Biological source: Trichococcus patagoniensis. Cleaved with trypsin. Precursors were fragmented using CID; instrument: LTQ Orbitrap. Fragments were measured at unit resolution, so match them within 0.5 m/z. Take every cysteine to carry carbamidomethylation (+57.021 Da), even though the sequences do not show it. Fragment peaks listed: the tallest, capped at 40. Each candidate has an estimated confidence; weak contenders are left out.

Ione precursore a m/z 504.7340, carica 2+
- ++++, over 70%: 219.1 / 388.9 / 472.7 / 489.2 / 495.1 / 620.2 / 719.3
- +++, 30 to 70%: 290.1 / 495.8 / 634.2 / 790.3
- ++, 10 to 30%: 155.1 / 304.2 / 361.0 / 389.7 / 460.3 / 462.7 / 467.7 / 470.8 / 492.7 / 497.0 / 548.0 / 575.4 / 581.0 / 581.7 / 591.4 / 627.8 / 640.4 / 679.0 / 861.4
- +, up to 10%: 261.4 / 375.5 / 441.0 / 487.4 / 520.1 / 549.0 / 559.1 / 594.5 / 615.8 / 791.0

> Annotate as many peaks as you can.
304.2: y2 +ER | 489.2: y4 +NA | 620.2: y5 +M | 719.3: y6 +V | 790.3: y7 +A | 861.4: y8 +A | 219.1: b2 +M[Oxidation]A | 290.1: b3 +A | 520.1: b5 +VM | 634.2: b6 +N | 495.8: prec-H2O++

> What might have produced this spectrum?
M[Oxidation]AAVMNAER - 99%

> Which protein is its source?
Malonyl CoA-acyl carrier protein transacylase (C8U37_10976, A0A2T5IKG3), residues 129 to 137.